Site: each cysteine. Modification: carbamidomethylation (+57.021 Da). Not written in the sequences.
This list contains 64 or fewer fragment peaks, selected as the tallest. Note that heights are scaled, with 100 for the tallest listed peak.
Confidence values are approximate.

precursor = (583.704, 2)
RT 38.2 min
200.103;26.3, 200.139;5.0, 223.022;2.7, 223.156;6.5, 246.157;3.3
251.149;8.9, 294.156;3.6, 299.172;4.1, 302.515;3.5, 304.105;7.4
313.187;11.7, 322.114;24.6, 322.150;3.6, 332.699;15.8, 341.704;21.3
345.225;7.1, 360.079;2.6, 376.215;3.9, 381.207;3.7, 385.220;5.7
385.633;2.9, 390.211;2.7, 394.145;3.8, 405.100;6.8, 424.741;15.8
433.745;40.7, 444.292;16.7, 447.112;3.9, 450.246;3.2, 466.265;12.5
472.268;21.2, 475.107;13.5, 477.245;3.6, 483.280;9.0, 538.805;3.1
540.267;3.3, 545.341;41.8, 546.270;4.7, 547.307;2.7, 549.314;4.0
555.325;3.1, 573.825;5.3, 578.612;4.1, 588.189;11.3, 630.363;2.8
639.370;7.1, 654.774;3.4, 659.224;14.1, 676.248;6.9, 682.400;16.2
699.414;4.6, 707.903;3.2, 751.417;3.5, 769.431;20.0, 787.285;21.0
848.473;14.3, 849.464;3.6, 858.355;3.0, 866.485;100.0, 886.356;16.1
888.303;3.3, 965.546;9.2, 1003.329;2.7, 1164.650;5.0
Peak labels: no assignments
Peptide: unassigned
Measured neutral mass: 1165.393 Da

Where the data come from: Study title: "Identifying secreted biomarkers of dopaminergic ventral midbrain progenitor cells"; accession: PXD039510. The sample material stems from Homo sapiens. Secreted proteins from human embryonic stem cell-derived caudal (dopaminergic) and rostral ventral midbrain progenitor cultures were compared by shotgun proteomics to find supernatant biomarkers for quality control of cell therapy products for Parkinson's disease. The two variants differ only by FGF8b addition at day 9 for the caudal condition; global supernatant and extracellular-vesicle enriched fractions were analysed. Sample details: method: label-free LC-MS/MS, Q Exactive HF-X. Proteins were subjected to digestion with trypsin. Precursor fragmentation: HCD.